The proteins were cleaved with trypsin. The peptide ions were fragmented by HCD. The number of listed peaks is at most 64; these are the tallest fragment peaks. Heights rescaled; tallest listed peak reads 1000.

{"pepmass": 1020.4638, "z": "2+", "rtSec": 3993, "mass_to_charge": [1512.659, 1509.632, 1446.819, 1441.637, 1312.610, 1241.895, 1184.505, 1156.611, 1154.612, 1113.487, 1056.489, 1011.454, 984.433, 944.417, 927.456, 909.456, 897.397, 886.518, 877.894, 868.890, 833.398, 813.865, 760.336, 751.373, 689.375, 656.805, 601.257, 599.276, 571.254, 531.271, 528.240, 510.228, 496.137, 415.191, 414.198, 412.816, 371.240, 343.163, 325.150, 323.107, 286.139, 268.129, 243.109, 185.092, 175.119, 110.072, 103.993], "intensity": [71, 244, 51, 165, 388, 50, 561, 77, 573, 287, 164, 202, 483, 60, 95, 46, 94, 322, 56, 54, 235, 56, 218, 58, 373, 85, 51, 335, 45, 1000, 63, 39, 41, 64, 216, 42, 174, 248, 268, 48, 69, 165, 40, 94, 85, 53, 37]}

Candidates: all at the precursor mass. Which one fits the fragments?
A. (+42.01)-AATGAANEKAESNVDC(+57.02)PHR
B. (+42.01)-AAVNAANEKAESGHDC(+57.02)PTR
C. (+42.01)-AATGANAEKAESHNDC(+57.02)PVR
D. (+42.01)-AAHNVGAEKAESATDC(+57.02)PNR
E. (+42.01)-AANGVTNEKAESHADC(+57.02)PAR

C
Matches (b and y ions) = 17 for A, 2 for B, 23 for C, 2 for D and 4 for E.

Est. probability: 99%
Peak assignments:
y1: 175.119
y3: 371.240
y4: 531.271
y6: 760.336
y7: 897.397
y8: 984.433
y9: 1113.487
y10: 1184.505
y11: 1312.610
y11(2+): 656.805
y12: 1441.637
y13: 1512.659
y14(2+): 813.865
y16(2+): 877.894
b2: 185.092
b3: 286.139
b4: 343.163
b5: 414.198
b6: 528.240
b7: 599.276
b10: 927.456
b11: 1056.489
b15: 1509.632
y16-H2O(2+): 868.890
b3-H2O: 268.129
b4-H2O: 325.150
b6-H2O: 510.228
b10-H2O: 909.456
precursor-H2O(2+): 1011.454
internal GAN: 243.109
immonium H: 110.072